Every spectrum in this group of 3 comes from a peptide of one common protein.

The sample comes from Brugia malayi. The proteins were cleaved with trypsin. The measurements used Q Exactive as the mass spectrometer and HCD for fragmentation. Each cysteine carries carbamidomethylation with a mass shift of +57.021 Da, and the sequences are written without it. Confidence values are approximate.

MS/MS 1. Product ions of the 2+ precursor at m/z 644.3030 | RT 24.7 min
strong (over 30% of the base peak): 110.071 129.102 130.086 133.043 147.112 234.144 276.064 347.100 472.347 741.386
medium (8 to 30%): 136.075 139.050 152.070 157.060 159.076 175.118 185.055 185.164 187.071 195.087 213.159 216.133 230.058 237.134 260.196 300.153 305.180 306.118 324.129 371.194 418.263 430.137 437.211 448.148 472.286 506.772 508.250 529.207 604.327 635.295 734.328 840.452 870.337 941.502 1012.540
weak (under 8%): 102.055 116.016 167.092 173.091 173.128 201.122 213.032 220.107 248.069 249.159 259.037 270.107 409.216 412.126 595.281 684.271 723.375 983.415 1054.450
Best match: CDATVHGELASK - 99%
Fragment matches: 102.055 is E immonium; 110.071 is H immonium; 129.102 is y1-18; 130.086 is y1-17; 133.043 is a1; 147.112 is y1; 159.076 is int AS; 167.092 is int HG-28; 173.091 is int AT; 173.128 is int TV-28; 187.071 is int DA; 195.087 is int HG; 201.122 is int TV; 216.133 is y2-18; 234.144 is y2; 237.134 is int VH; 248.069 is a2; 276.064 is b2; 300.153 is int GEL; 305.180 is y3; 306.118 is int HGE-18; 324.129 is int HGE; 347.100 is b3; 371.194 is y7(2+); 409.216 is int ATVH; 418.263 is y4; 430.137 is b4-18; 437.211 is int HGEL; 448.148 is b4; 506.772 is y10(2+); 529.207 is b5-18; 604.327 is y6; 635.295 is precursor-18(2+); 684.271 is b6; 723.375 is y7-18; 741.386 is y7; 840.452 is y8; 870.337 is b8; 941.502 is y9; 983.415 is b9; 1012.540 is y10; 1054.450 is b10

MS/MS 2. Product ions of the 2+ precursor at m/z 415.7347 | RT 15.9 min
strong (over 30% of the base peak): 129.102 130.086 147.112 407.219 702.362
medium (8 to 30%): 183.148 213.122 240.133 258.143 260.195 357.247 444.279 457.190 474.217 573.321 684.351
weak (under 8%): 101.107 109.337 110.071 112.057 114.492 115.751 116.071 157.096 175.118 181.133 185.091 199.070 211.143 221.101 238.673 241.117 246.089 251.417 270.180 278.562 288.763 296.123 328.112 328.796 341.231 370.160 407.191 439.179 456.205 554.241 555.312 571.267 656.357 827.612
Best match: KEESPIK - 99%
Fragment matches: 101.107 is a1; 129.102 is y1-18; 130.086 is y1-17; 147.112 is y1; 157.096 is int SP-28; 183.148 is int PI-28; 185.091 is int SP; 211.143 is int PI; 240.133 is b2-18; 241.117 is b2-17; 258.143 is b2; 260.195 is y2; 357.247 is y3; 370.160 is b3-17; 407.219 is precursor-17(2+); 444.279 is y4; 456.205 is b4-18; 457.190 is b4-17; 474.217 is b4; 554.241 is b5-17; 555.312 is y5-18; 571.267 is b5; 573.321 is y5; 656.357 is a6; 684.351 is b6; 702.362 is y6

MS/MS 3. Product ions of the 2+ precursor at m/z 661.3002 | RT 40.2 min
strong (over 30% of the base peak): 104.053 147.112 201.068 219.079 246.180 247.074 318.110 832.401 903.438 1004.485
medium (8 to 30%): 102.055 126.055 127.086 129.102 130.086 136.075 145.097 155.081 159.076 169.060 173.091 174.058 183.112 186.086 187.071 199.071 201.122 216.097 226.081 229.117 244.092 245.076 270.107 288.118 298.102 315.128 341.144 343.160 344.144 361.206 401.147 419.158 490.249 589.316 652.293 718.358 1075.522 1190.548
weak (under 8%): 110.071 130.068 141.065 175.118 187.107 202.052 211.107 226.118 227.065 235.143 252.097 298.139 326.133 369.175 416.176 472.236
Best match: MDATANEVEDVK - 99%
Fragment matches: 102.055 is E immonium; 104.053 is M immonium; 129.102 is y1-18; 130.086 is y1-17; 145.097 is int AT-28; 147.112 is y1; 155.081 is int AT-18; 159.076 is int DA-28; 173.091 is int AT; 186.086 is int AN; 187.071 is int DA; 201.122 is int EV-28; 211.107 is int EV-18; 216.097 is int NE-28; 219.079 is a2; 226.081 is int NE-18; 227.065 is int ED-18; 229.117 is int EV; 244.092 is int NE; 245.076 is int ED; 246.180 is y2; 247.074 is b2; 270.107 is int DAT-18; 288.118 is int DAT; 315.128 is int ANE; 318.110 is b3; 326.133 is int VED-18; 343.160 is int NEV; 344.144 is int VED; 361.206 is y3; 401.147 is b4-18; 416.176 is int TANE; 419.158 is b4; 472.236 is y4-18; 490.249 is y4; 589.316 is y5; 652.293 is precursor-18(2+); 718.358 is y6; 832.401 is y7; 903.438 is y8; 1004.485 is y9; 1075.522 is y10; 1190.548 is y11

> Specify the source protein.
Protein disulfide-isomerase (pdi, A0A1S0S010).

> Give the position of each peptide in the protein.
KEESPIK (77-83), CDATVHGELASK (87-98), MDATANEVEDVK (427-438).

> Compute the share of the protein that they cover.
31/503 residues (6%).